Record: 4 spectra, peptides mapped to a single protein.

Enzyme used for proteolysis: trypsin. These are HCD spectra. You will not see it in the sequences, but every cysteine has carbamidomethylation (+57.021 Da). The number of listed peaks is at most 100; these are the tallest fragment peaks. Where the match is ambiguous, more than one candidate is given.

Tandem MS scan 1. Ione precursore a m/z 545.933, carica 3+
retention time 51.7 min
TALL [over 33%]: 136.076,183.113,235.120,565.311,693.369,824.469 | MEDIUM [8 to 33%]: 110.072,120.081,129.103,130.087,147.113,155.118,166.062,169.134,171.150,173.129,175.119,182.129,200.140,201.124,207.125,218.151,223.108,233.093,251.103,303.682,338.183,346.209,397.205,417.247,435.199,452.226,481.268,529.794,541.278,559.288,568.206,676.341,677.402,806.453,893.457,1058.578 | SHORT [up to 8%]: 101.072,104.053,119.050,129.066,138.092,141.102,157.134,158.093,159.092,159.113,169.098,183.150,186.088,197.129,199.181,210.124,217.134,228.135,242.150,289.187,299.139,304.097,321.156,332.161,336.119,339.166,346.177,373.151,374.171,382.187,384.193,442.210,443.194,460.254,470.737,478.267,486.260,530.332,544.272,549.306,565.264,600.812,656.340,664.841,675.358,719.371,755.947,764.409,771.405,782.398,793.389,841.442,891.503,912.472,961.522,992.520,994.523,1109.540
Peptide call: LSYYDGMIQLNYR [99%]
Assignments:
101.072  immonium Q
104.053  immonium M
136.076  immonium Y
158.093  y1-NH3
173.129  a2
175.119  y1
183.113  b2-H2O
201.124  b2
304.097  internal-DGM
321.156  y2-NH3
336.119  internal-YDG
338.183  y2
346.177  b3-H2O
435.199  y3-NH3
452.226  y3
565.311  y4
676.341  y5-NH3
693.369  y5
806.453  y6
994.523  y8
1109.540  y9

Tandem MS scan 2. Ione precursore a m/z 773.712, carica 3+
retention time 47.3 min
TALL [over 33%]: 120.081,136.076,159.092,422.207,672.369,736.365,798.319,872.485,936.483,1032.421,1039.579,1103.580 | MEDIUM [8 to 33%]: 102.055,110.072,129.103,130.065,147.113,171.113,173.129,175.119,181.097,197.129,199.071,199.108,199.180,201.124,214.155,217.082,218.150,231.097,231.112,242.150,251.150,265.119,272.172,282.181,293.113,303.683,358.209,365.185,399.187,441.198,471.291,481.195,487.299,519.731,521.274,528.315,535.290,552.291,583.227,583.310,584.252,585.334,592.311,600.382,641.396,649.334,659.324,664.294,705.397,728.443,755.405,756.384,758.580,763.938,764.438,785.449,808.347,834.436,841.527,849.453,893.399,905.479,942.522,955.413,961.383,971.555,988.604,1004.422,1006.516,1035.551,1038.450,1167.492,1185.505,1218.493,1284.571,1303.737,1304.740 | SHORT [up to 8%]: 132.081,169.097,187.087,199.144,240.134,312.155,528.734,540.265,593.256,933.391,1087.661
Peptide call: YEKDQGSFTEVVSISNLGM[Oxidation]AK [99%]
Assignments:
102.055  immonium E
120.081  immonium F
129.103  y1-H2O
136.076  immonium Y
147.113  y1
201.124  y2-NH3
218.150  y2
265.119  a2
293.113  b2
358.209  y4-CH4SO
365.185  y3
422.207  y4
471.291  y5-CH4SO
519.731  b9-H2O^2
528.734  b9^2
535.290  y5
584.252  b10-H2O^2
585.334  y6-CH4SO
593.256  b10^2
649.334  y6
664.294  b5
672.369  y7-CH4SO
736.365  y7
785.449  y8-CH4SO
808.347  b7
849.453  y8
872.485  y9-CH4SO
936.483  y9
955.413  b8
971.555  y10-CH4SO
1035.551  y10
1038.450  b9-H2O
1167.492  b10-H2O
1185.505  b10
1284.571  b11
Looks chimeric with: HLCGDTNYAWPTAEIAVM[Oxidation]GAK (3+, m/z 774.36): b2 251.150, y5 521.274, b5 583.227, y6 592.311, y7 705.397, b7 798.319, y8 834.436, y9 905.479, b8 961.383, y10 1006.516, b9 1032.421, y11 1103.580, b10 1218.493

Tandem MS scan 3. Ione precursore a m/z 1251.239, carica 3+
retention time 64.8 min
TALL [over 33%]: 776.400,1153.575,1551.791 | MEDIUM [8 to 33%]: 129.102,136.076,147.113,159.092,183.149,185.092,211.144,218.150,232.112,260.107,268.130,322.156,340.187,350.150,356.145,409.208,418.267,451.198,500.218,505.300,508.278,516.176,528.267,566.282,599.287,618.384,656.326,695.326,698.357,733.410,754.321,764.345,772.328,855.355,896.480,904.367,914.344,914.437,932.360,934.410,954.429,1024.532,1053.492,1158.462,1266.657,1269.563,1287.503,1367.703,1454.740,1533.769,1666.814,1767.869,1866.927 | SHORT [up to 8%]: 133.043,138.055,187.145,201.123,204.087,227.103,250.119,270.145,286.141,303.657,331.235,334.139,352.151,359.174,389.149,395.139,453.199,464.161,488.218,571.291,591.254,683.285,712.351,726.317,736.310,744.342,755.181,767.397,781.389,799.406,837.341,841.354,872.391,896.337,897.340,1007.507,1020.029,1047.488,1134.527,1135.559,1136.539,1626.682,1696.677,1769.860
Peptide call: WYTSYACPEEPLECVVTDPSTLEQYDLSSLAK [99%]
Assignments:
129.102  y1-H2O
133.043  immonium C(cam)
136.076  immonium Y
147.113  y1
159.092  immonium W
183.149  internal-PL-CO
185.092  internal-PS
201.123  y2-NH3
211.144  internal-PL
218.150  y2
227.103  internal-PE
232.112  internal-CV-CO
260.107  internal-CV
268.130  internal-PST-H2O
286.141  internal-PST
322.156  a2
331.235  y3
334.139  internal-YTS-H2O
340.187  internal-EPL
350.150  b2
352.151  internal-YTS
356.145  internal-PEE
359.174  internal-CVV
389.149  internal-ECV
395.139  internal-YAC
418.267  y4
451.198  b3
453.199  internal-PEEP
488.218  internal-ECVV
500.218  internal-PLEC
505.300  y5
516.176  internal-CPEE
528.267  internal-PSTLE
566.282  internal-PEEPL
599.287  internal-PLECV
618.384  y6
656.326  internal-PSTLEQ
683.285  b5-H2O
695.326  internal-PEEPLE
698.357  internal-PLECVV
733.410  y7
754.321  b6-H2O
767.397  y14-H2O^2
772.328  b6
776.400  y14^2
896.480  y8
904.367  a7
914.344  b7-H2O
932.360  b7
1007.507  y9-NH3
1024.532  y9
1135.559  y10-H2O
1136.539  y10-NH3
1153.575  y10
1158.462  b9
1266.657  y11
1287.503  b10
1367.703  y12
1454.740  y13
1533.769  y14-H2O
1551.791  y14
1626.682  b13
1666.814  y15
1767.869  y16
1866.927  y17

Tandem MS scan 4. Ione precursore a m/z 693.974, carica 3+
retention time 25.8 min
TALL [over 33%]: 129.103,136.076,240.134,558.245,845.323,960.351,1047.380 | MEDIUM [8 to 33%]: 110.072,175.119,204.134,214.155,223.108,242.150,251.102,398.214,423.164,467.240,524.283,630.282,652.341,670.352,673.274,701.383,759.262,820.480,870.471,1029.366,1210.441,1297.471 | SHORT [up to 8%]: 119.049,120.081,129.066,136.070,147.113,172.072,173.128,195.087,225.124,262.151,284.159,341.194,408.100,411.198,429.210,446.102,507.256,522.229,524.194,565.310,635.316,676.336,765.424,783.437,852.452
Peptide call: EKGNIQLSYSDGDDCGHGK [99%]
Assignments:
110.072  immonium H
129.103  y1-H2O
136.076  immonium Y
147.113  y1
172.072  internal-GN
195.087  internal-GH
204.134  y2
214.155  internal-IQ-CO
223.108  internal-SY-CO
240.134  b2-H2O
242.150  internal-IQ
251.102  internal-SY
341.194  y3
398.214  y4
411.198  b4-H2O
423.164  y8^2
429.210  b4
524.194  y10^2
524.283  b5-H2O
558.245  y5
652.341  b6-H2O
670.352  b6
673.274  y6
765.424  b7-H2O
783.437  b7
845.323  y8
852.452  b8-H2O
870.471  b8
960.351  y9
1029.366  y10-H2O
1047.380  y10
1210.441  y11
1297.471  y12

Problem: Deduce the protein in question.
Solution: Cation-independent mannose-6-phosphate receptor (IGF2R, P11717, Homo sapiens).